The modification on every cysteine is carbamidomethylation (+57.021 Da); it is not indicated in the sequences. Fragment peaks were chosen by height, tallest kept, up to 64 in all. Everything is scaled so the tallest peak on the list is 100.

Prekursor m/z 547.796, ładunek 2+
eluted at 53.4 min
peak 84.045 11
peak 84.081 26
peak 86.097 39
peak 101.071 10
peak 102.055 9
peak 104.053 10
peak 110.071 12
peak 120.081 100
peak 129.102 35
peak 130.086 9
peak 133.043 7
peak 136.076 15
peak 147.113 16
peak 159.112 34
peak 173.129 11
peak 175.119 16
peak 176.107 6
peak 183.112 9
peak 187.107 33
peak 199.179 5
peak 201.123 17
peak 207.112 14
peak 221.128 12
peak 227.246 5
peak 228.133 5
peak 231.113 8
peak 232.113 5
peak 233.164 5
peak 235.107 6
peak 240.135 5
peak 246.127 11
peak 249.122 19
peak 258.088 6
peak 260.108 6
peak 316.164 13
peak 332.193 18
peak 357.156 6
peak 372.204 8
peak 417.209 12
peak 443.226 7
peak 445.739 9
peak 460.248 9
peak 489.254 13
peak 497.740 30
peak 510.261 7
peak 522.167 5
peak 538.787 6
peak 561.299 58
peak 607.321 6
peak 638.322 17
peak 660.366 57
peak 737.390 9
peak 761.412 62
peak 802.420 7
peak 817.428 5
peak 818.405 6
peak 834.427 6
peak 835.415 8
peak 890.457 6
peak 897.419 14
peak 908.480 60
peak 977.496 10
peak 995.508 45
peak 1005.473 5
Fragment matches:
y1 +K 147.11
y3 +GQ 332.19
y4 +Q 460.25
y5 +T 561.30
y6 +V 660.37
y7 +T 761.41
y8 +F 908.48
y9 +S 995.51
b2 +VS 187.11
y1-H2O 129.10
y1-NH3 130.09
y4-NH3 443.23
y7-H2O++ 372.20
y8-H2O++ 445.74
y9-H2O 977.50
y9-H2O++ 489.25
b3-H2O 316.16
b4-H2O 417.21
a2 159.11
prec-H2O++ 538.79
int TV-CO 173.13
int TV-H2O 183.11
int TV 201.12
int SF-CO 207.11
int FT-CO 221.13
int FT-H2O 231.11
int SF 235.11
int FT 249.12
imm. Q-NH3 84.05
imm. K-NH3 84.08
imm. Q 101.07
imm. F 120.08
Assignment: VSFTVTQGQK, 99%
Theoretical neutral mass: 1093.5768 Da
Explained intensity: 72%
Bonds covered: 8 of 9
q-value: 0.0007
Measured neutral mass: 1093.577 Da
Residues whose order the peaks leave open: G8-Q9

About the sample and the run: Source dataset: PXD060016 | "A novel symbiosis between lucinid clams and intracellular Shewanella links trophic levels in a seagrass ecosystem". Conditions of this sample: organism: Loripes orbiculatus with symbionts (Candidatus Thiodiazotropha taylori, Shewanella sp.); material: gill tissue; setting: intertidal seagrass sediment. Protease for the digest: trypsin. The measurements used Q Exactive HF as the mass spectrometer and HCD for fragmentation.